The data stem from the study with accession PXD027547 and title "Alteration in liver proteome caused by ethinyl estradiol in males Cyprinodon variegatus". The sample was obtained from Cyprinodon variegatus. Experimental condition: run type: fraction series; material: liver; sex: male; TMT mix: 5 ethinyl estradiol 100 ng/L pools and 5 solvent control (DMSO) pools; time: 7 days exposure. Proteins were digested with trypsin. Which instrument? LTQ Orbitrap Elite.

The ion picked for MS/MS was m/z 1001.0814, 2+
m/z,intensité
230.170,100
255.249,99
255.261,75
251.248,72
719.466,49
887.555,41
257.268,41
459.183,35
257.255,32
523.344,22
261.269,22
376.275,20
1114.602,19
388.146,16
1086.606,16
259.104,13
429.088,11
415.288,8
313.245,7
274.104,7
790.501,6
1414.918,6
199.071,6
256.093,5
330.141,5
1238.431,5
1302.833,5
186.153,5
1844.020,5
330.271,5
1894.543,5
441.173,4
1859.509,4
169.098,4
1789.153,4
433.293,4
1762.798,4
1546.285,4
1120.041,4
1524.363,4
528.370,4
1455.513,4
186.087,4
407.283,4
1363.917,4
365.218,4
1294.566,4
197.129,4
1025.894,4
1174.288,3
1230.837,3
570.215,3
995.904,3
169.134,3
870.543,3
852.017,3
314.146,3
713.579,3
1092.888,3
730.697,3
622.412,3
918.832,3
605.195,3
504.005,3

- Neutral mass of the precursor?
  It comes to 2000.148 Da, via (m/z − 1.00728) × 2.

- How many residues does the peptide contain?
  A total of 15 residues.

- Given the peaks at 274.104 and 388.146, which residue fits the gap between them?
  The spacing comes out at 114.042. That corresponds to asparagine (N), residue mass 114.043.

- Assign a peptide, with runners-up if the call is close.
  (+42.01)-SSGNAQIGK(+229.16)PAPVFK(+229.16)
Confidence: 0.99
Close rivals: none close

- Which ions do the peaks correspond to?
  b(2)-H2O: 199.071
intact tag: 230.170
b(3)-H2O: 256.093
internal-SGN: 259.104
b(3): 274.104
internal-NAQ: 314.146
internal-SGNA: 330.141
internal-PAPV: 365.218
y(1): 376.275
b(4): 388.146
b(5)-H2O: 441.173
b(5): 459.183
y(2): 523.344
internal-IGK(+229.16): 528.370
b(6)-NH3: 570.215
y(3): 622.412
y(4): 719.466
y(5): 790.501
y(6): 887.555
a(9): 1086.606
b(9): 1114.602
y(9): 1414.918